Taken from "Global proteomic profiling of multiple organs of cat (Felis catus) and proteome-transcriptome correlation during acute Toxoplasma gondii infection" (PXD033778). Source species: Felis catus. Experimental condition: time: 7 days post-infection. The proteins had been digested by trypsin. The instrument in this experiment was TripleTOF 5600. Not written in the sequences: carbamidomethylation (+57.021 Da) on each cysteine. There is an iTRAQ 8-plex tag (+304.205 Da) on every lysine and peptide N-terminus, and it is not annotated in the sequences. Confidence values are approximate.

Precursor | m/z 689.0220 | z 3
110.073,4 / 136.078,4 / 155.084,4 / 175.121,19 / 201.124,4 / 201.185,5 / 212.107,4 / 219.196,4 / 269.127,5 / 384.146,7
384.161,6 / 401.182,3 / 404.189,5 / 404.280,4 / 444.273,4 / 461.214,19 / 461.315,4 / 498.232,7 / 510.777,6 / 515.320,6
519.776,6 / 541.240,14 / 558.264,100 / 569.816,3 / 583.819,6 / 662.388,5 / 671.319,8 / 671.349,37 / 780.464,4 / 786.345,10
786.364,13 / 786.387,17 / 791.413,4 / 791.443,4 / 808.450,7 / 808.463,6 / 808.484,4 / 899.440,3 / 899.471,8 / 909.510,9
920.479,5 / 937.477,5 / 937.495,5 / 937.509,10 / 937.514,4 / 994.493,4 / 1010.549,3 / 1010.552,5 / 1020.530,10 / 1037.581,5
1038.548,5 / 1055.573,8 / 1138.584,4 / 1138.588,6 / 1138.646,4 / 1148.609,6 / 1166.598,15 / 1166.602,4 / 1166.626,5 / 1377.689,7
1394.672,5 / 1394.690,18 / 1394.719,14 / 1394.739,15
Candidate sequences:
- RAFEETQIDIPGGGDR (99%)
Mods: only the fixed ones
Molecular formula: C81[13C]7H141N26[15N]O30
Theoretical neutral mass: 2064.0543 Da
Mass error: -4.9 ppm
Cleavages seen: 11 of 15
From protein: Plectin (PYGM, A0ABI7VTX6)
Position in protein: 3951-3966
Species: Felis catus
Order not fixed by the main ion series: A2-E4, G13-D15
Ions assigned: 175.121 -> y(1), 404.189 -> y(4), 461.214 -> y(5), 558.264 -> y(6), 671.349 -> y(7), 786.364 -> y(8), 899.471 -> y(9), 461.315 -> b(1), 808.463 -> b(4), 937.509 -> b(5), 1038.548 -> b(6), 519.776 -> b(6)++, 1166.602 -> b(7), 583.819 -> b(7)++, 1394.719 -> b(9), 541.240 -> y(6)-NH3, 515.320 -> b(2)-NH3, 662.388 -> b(3)-NH3, 791.443 -> b(4)-NH3, 920.479 -> b(5)-NH3, 1020.530 -> b(6)-H2O, 510.777 -> b(6)-H2O++, 1148.609 -> b(7)-H2O, 1377.689 -> b(9)-NH3, 937.477 -> b(15)-NH3++, 780.464 -> a(4), 909.510 -> a(5), 155.084 -> int. PG, 269.127 -> int. PGGG